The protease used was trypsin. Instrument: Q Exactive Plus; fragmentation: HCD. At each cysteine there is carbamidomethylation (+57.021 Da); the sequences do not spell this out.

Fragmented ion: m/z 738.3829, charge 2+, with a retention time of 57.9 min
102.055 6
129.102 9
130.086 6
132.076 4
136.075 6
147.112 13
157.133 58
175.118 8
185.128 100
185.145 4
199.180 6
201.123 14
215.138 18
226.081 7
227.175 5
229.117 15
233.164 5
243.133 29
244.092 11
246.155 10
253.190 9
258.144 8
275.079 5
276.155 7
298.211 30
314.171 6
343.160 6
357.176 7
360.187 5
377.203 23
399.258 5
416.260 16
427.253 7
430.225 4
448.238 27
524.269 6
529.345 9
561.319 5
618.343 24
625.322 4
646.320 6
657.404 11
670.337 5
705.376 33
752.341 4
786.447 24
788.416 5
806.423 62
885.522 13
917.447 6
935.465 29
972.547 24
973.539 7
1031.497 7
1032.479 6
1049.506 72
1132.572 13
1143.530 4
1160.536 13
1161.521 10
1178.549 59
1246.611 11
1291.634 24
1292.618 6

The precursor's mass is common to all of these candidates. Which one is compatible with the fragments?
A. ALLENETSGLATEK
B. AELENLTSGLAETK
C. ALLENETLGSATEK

Answer: A
Compare the matched b and y ions: 17 for A, 9 for B and 15 for C.

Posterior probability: 99%
Annotated peaks: 102.055 (imm. E), 129.102 (y1-H2O), 130.086 (y1-NH3), 147.112 (y1), 157.133 (a2), 185.128 (b2), 199.180 (int LL-CO), 215.138 (int LE-CO), 226.081 (int EN-H2O), 227.175 (int LL), 243.133 (int LE), 244.092 (int EN), 258.144 (y2-H2O), 276.155 (y2), 298.211 (b3), 357.176 (int LEN), 377.203 (y3), 399.258 (a4), 427.253 (b4), 430.225 (y4-H2O), 448.238 (y4), 524.269 (b5-NH3), 561.319 (y5), 618.343 (y6), 646.320 (y12^2), 670.337 (b6), 705.376 (y7), 788.416 (y8-H2O), 806.423 (y8), 917.447 (y9-H2O), 935.465 (y9), 1031.497 (y10-H2O), 1032.479 (y10-NH3), 1049.506 (y10), 1160.536 (y11-H2O), 1161.521 (y11-NH3), 1178.549 (y11), 1291.634 (y12)
Probably co-isolated: VENCSVEQLGIAR (2+, m/z 737.87): 175.118 (y1), 229.117 (b2), 246.155 (y2), 343.160 (b3), 416.260 (y4), 529.345 (y5), 657.404 (y6), 786.447 (y7), 972.547 (y9), 1132.572 (y10), 1246.611 (y11)